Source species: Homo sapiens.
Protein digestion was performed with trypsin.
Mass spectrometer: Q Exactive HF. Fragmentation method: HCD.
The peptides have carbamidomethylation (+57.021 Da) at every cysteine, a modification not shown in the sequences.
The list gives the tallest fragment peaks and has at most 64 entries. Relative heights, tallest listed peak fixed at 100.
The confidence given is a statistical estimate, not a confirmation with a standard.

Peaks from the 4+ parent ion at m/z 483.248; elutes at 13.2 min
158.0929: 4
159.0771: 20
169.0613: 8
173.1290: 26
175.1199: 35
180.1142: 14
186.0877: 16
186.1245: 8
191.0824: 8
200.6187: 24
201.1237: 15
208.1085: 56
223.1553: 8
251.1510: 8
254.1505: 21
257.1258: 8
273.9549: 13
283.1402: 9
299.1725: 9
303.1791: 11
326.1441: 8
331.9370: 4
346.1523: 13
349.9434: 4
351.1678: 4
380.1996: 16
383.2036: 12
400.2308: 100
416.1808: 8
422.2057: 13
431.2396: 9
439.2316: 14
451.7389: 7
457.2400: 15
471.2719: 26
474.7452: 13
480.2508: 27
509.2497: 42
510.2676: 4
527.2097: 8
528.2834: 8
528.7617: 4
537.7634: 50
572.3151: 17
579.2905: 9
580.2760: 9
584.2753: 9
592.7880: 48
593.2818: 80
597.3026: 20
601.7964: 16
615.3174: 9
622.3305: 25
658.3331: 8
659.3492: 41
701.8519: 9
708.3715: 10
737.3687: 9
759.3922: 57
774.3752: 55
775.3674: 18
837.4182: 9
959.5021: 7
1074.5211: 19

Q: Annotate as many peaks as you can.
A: 175.1199 -> y1 +R | 303.1791 -> y2 +Q | 400.2308 -> y3 +P | 200.6187 -> y3 2+ | 471.2719 -> y4 +A | 572.3151 -> y5 +T | 659.3492 -> y6 +S | 774.3752 -> y7 +D | 451.7389 -> y8 2+ +K | 959.5021 -> y9 +G | 480.2508 -> y9 2+ | 1074.5211 -> y10 +N(deam) | 537.7634 -> y10 2+ | 601.7964 -> y11 2+ +Q | 658.3331 -> y12 2+ +I | 439.2316 -> y12 3+ | 701.8519 -> y13 2+ +S | 737.3687 -> y14 2+ +A | 159.0771 -> b2 +AS | 457.2400 -> b5 +LGQ | 528.2834 -> b6 +A | 615.3174 -> b7 +S | 158.0929 -> y1-NH3 | 383.2036 -> y3-NH3 | 528.7617 -> y10-H2O 2+ | 592.7880 -> y11-H2O 2+ | 593.2818 -> y11-NH3 2+ | 254.1505 -> b3-H2O | 510.2676 -> b6-H2O | 597.3026 -> b7-H2O | 173.1290 -> internal SL-CO | 186.0877 -> internal GQ | 186.1245 -> internal GK | 201.1237 -> internal SL | 257.1258 -> internal GQA | 299.1725 -> internal LGQ | 416.1808 -> internal N(deam)GKD

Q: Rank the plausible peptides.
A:
1) ASLGQASIQN(deam)GKDSTAPQR: probable

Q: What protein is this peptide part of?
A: Isoform 2 of Serine/threonine-protein kinase MARK2 (MARK2, Q7KZI7-2), residues 459 to 477 (other genes whose proteins hold it: 1).

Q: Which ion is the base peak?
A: The peak at m/z 400.2308 is assigned to y3, which represents the last 3 residues (PQR), charge 1+.